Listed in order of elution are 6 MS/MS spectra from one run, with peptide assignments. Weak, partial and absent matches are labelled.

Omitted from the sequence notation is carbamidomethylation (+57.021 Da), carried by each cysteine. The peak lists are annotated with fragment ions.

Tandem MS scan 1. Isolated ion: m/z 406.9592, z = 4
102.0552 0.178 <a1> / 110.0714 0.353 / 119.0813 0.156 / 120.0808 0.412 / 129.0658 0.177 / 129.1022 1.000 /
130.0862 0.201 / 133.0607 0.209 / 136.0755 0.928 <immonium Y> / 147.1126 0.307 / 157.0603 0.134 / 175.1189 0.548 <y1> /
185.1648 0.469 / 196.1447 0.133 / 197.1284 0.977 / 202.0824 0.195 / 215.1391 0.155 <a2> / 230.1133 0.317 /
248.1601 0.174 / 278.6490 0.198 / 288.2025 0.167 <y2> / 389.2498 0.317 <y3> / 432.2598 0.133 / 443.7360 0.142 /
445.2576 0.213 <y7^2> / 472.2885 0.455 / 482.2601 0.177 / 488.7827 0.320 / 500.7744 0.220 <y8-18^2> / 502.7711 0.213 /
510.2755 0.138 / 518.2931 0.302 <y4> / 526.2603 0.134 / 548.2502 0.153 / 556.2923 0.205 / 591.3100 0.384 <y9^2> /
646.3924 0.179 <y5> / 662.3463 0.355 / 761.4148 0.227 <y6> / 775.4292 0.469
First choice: ELSNYEKDKETLR
Certainty: near certain
Other contenders: none close
Intensity explained: 31%
Observed mass: 1623.808 Da

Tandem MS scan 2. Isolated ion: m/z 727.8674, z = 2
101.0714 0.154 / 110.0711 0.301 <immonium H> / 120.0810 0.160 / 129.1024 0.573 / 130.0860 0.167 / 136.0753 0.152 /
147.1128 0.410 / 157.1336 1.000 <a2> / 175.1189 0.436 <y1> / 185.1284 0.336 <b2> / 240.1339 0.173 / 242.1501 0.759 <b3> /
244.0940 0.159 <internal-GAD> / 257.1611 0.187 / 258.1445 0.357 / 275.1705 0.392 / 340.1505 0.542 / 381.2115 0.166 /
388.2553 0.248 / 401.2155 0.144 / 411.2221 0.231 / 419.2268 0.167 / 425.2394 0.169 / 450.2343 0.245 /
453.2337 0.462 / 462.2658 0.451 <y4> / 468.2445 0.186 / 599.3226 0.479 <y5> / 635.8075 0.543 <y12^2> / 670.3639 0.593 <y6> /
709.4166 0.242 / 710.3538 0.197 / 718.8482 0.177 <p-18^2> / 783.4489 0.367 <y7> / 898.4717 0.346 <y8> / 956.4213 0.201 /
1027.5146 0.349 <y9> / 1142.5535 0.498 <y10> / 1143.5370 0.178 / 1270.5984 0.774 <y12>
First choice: AIGADEDLAHSSIR
Certainty: near certain
Other contenders: none close
Intensity explained: 55%
Observed mass: 1453.720 Da

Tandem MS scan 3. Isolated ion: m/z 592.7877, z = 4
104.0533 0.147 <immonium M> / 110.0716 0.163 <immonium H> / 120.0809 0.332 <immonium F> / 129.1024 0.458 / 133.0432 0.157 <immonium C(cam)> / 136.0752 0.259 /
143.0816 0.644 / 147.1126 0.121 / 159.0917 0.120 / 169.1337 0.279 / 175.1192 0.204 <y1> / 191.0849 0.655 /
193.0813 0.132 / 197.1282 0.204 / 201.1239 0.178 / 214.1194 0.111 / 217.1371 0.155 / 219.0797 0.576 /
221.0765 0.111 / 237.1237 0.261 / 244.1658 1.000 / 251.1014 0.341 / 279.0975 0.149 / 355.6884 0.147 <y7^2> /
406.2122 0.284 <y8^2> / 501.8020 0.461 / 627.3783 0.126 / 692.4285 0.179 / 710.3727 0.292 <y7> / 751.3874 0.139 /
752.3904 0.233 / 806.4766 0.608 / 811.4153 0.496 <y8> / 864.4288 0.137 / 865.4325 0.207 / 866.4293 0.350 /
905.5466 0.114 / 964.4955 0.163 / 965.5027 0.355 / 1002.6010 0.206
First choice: DFIKFDSGNLCM[+15.9949]ITGGHNLGR
Certainty: toss-up
Other contenders: none close
Observed mass: 2367.122 Da

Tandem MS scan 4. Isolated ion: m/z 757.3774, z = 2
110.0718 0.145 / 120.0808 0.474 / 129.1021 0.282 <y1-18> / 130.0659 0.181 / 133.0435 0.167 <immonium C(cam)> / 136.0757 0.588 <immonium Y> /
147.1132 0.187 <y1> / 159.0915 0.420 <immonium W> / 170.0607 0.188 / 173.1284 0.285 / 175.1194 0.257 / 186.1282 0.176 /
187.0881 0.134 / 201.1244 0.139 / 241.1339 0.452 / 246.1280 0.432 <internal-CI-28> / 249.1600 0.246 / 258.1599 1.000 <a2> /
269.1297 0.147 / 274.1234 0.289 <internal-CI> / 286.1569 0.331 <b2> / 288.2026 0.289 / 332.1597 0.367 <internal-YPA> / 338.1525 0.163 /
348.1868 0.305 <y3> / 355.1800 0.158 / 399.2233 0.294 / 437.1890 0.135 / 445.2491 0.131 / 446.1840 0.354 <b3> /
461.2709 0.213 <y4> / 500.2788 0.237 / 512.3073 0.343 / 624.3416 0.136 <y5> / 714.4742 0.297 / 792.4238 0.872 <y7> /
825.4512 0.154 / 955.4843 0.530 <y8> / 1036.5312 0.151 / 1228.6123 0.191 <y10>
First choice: WVCIYPAYINSK
Certainty: near certain
Other contenders: none close
Intensity explained: 56%
Observed mass: 1512.740 Da

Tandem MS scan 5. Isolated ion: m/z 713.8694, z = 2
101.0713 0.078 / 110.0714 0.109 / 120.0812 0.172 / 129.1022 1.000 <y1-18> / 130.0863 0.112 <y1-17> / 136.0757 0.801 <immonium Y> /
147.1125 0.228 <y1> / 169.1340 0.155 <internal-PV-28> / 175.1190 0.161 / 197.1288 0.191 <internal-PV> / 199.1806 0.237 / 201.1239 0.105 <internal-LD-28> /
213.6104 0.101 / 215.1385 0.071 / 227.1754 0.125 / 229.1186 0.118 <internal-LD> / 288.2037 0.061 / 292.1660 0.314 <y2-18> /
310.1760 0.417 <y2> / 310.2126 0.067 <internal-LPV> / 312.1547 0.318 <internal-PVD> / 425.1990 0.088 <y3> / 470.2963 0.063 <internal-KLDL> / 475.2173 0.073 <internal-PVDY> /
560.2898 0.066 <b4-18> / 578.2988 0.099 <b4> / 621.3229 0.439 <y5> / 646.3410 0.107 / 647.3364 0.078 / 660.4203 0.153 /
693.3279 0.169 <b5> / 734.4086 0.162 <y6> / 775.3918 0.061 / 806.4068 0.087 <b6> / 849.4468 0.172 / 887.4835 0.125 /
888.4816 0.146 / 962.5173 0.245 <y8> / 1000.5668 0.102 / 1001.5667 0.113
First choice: [+42.0106]-MYKLDLPVDYK
Certainty: near certain
Other contenders: none close
Intensity explained: 71%
Observed mass: 1425.724 Da

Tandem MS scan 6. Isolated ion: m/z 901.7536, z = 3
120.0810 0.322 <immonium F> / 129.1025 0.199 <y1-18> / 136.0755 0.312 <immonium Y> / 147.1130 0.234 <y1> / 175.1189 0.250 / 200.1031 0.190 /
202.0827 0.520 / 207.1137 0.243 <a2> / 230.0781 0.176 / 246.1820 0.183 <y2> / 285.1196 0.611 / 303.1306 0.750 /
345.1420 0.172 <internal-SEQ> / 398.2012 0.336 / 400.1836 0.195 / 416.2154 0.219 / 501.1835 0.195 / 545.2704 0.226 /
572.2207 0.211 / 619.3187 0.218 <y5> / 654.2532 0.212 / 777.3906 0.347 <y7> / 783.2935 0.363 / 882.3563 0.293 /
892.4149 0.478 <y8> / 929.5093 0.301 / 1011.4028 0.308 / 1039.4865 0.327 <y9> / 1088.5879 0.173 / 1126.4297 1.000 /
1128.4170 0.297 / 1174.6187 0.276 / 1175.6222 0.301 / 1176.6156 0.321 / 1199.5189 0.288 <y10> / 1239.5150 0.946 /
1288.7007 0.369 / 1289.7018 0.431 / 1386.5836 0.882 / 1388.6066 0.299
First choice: AYSEQLSVAQLANECFDSANQMVK
Certainty: very likely
Other contenders: none close
Intensity explained: 24%
Observed mass: 2702.239 Da
Probably mixed in: SNTLFIDEVECMGMR (2+, m/z 901.40): y1 175.12, b2 202.08, b3 303.13, b4 416.22, y5 654.25, y6 783.29, y7 882.36, y8 1011.40, y9 1126.43, y10 1239.52, y11 1386.58

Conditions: The sample was sourced from Dreissena rostriformis bugensis. Sample details: material: digestive gland. Cleavage enzyme: trypsin. Instrument of acquisition: Q Exactive HF-X.